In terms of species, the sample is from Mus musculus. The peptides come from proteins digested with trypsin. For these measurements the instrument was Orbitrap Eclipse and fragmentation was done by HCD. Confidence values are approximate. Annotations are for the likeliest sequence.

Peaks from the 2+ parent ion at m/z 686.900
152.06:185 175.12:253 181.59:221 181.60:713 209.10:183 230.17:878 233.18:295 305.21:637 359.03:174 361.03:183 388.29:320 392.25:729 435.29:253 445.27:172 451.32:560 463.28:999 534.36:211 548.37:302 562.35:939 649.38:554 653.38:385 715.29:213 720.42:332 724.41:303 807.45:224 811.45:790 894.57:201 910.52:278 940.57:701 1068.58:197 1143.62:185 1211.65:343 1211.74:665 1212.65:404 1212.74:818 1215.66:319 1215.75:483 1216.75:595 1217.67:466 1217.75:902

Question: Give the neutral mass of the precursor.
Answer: Applying (m/z − 1.00728) × 2 yields 1371.785 Da.

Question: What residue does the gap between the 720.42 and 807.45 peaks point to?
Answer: A residue mass of 87.03, that of serine (S), matches the observed gap of 87.03.

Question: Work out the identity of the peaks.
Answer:
451.32  y1+
653.38  y3+
724.41  y4+
811.45  y5+
910.52  y6+
392.25  b1+
463.28  b2+
562.35  b3+
649.38  b4+
720.42  b5+
807.45  b6+
445.27  b2-H2O+
435.29  a2+
534.36  a3+
305.21  tag ion

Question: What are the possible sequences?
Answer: (tmtpro)-SAVSASS(fo)K(tmtpro) (85%); alternatively (tmtpro)-SAVSAS(fo)SK(tmtpro) (5%)
The doubt is over which residue is modified.

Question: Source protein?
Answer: Cytochrome b-c1 complex subunit 7 (Uqcrb, Q9D855), residues 5 to 12.

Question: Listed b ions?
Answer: b1, b2, b3, b4, b5 and b6.

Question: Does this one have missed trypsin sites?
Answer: No.